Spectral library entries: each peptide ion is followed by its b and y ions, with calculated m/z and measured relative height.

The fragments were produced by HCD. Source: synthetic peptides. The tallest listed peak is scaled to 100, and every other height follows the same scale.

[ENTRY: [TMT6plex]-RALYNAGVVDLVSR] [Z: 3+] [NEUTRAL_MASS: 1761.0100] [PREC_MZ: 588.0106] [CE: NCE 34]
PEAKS
175.119 ... 29 (y1) / 424.253 ... 43 (b5(2+)) / 459.772 ... 29 (b6(2+)) / 474.303 ... 86 (y4) / 488.282 ... 71 (b7(2+)) / 537.817 ... 57 (b8(2+)) / 587.351 ... 14 (b9(2+)) / 589.330 ... 100 (y5)
644.864 ... 86 (b10(2+)) / 688.399 ... 43 (y6) / 844.489 ... 14 (y8)

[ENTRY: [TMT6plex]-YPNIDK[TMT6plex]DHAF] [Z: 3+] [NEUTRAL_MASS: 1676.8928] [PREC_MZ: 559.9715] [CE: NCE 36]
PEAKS
166.086 ... 7 (y1) / 237.123 ... 3 (y2) / 374.182 ... 3 (y3) / 393.234 ... 35 (b1) / 490.286 ... 1 (b2) / 595.353 ... 13 (b6(2+)) / 604.329 ... 31 (b3) / 643.341 ... 4 (y9(2+))
652.866 ... 100 (b7(2+)) / 717.413 ... 3 (b4) / 721.396 ... 4 (b8(2+)) / 832.440 ... 11 (b5) / 846.467 ... 2 (y5) / 961.494 ... 3 (y6)

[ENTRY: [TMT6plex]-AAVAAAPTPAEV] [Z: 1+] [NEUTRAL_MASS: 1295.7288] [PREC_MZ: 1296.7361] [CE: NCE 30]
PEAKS
247.129 ... 2 (y2) / 301.207 ... 7 (b1) / 372.244 ... 18 (b2) / 415.219 ... 27 (y4) / 471.313 ... 32 (b3) / 516.266 ... 2 (y5) / 542.350 ... 45 (b4) / 613.387 ... 83 (b5)
684.424 ... 100 (b6) / 781.477 ... 2 (b7) / 882.525 ... 18 (b8) / 1050.615 ... 2 (b10) / 1179.657 ... 3 (b11)

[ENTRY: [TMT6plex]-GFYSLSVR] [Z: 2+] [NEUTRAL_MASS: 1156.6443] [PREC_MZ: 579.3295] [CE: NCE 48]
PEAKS
175.119 ... 100 (y1) / 274.187 ... 11 (y2) / 287.192 ... 39 (b1) / 361.219 ... 9 (y3) / 434.260 ... 60 (b2) / 474.303 ... 6 (y4) / 561.336 ... 7 (y5) / 597.323 ... 54 (b3)
684.355 ... 67 (b4) / 724.399 ... 5 (y6) / 797.440 ... 9 (b5) / 884.472 ... 4 (b6)

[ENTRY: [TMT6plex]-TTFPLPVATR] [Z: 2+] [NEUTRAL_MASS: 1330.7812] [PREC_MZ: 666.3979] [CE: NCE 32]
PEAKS
175.119 ... 48 (y1) / 276.167 ... 3 (y2) / 331.218 ... 33 (b1) / 347.204 ... 3 (y3) / 377.235 ... 2 (y7(2+)) / 432.266 ... 28 (b2) / 543.325 ... 15 (y5) / 579.334 ... 71 (b3)
656.409 ... 6 (y6) / 676.387 ... 9 (b4) / 753.462 ... 89 (y7) / 789.471 ... 100 (b5) / 900.530 ... 39 (y8) / 985.592 ... 29 (b7) / 1001.578 ... 65 (y9) / 1056.629 ... 19 (b8)
1157.677 ... 27 (b9)

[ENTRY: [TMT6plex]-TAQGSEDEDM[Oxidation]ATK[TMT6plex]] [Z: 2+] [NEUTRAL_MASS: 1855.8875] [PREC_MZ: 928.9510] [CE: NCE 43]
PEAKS
331.218 ... 90 (b1) / 376.276 ... 100 (y1) / 402.255 ... 73 (b2) / 477.323 ... 54 (y2) / 530.314 ... 64 (b3) / 548.361 ... 51 (y3) / 587.335 ... 30 (b4) / 674.367 ... 23 (b5)
695.396 ... 4 (y4) / 803.410 ... 20 (b6) / 918.437 ... 55 (b7) / 1047.479 ... 12 (b8) / 1162.506 ... 27 (b9)